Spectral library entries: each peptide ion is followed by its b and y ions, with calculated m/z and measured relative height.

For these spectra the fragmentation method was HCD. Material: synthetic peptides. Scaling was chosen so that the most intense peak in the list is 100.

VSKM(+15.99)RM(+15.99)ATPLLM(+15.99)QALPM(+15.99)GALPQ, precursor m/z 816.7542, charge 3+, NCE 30
147.076 / 17 "y_1"
244.129 / 100 "y_2"
357.213 / 4 "y_3"
574.302 / 1 "b_10 2+"
630.844 / 1 "b_11 2+"
704.361 / 1 "b_12 2+"
729.360 / 1 "y_7"
768.391 / 2 "b_13 2+"
803.909 / 5 "b_14 2+"
836.412 / 1 "b_7"
842.444 / 1 "y_8"
860.451 / 9 "b_15 2+"
937.459 / 2 "b_8"
1011.006 / 1 "b_18 2+"
1046.525 / 3 "b_19 2+"
1103.067 / 4 "b_20 2+"
1260.680 / 1 "b_11"
1719.895 / 2 "b_15"

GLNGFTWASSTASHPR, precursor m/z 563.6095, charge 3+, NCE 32
171.113 / 40 "b_2"
175.119 / 11 "y_1"
205.119 / 1 "y_3 2+"
248.635 / 1 "y_4 2+"
272.172 / 52 "y_2"
284.154 / 5 "y_5 2+"
285.156 / 9 "b_3"
334.677 / 8 "y_6 2+"
342.177 / 9 "b_4"
378.193 / 8 "y_7 2+"
409.231 / 16 "y_3"
421.709 / 16 "y_8 2+"
457.228 / 20 "y_9 2+"
496.263 / 32 "y_4"
550.268 / 31 "y_10 2+"
567.300 / 49 "y_5"
600.791 / 33 "y_11 2+"
668.347 / 46 "y_6"
674.326 / 8 "y_12 2+"
702.836 / 16 "y_13 2+"
755.379 / 47 "y_7"
759.858 / 19 "y_14 2+"
842.411 / 100 "y_8"
913.449 / 95 "y_9"
1099.528 / 27 "y_10"
1200.576 / 17 "y_11"

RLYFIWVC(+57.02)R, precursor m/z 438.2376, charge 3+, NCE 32
175.119 / 24 "y_1"
217.132 / 19 "b_3 2+"
335.150 / 26 "y_2"
433.256 / 30 "b_3"
434.218 / 56 "y_3"
580.324 / 92 "b_4"
620.297 / 100 "y_4"
693.408 / 33 "b_5"
879.488 / 8 "b_6"